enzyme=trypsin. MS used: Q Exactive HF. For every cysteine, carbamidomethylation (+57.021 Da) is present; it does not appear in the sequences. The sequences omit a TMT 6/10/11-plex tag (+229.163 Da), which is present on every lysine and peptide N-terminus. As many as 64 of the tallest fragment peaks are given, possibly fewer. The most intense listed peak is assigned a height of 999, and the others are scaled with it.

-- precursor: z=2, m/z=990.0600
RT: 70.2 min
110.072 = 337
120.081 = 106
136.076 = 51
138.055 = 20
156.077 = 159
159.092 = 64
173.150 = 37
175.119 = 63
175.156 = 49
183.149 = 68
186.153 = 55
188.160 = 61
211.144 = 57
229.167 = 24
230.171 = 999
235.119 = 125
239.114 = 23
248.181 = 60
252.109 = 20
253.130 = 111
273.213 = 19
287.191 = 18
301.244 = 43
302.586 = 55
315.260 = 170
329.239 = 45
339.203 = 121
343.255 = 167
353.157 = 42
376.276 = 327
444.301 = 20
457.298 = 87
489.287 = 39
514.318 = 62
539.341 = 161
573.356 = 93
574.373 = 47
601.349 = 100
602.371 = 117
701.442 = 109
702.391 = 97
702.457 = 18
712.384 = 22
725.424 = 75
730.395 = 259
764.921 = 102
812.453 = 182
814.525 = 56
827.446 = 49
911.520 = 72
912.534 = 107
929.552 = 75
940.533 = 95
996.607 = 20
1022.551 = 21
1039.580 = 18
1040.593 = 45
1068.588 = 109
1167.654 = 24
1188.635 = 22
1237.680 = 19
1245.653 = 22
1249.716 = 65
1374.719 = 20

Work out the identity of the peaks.
376.276 [y1+ +K], 539.341 [y2+ +Y], 725.424 [y3+ +W], 812.453 [y4+ +S], 911.520 [y5+ +V], 1039.580 [y6+ +Q], 1249.716 [y8+ +PL], 343.255 [b1+ +I], 457.298 [b2+ +N], 514.318 [b3+ +G], 601.349 [b4+ +S], 730.395 [b5+ +E], 827.446 [b6+ +P], 940.533 [b7+ +L], 1068.588 [b8+ +Q], 1167.654 [b9+ +V], 1022.551 [y6-NH3+], 712.384 [b5-H2O+], 315.260 [a1+], 573.356 [a4+], 912.534 [a7+], 1040.593 [a8+], 339.203 [int. PLQ], 136.076 [imm(Y)], 159.092 [imm(W)], 230.171 [intact tag]

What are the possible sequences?
  INGSEPLQVSWYK (near certain)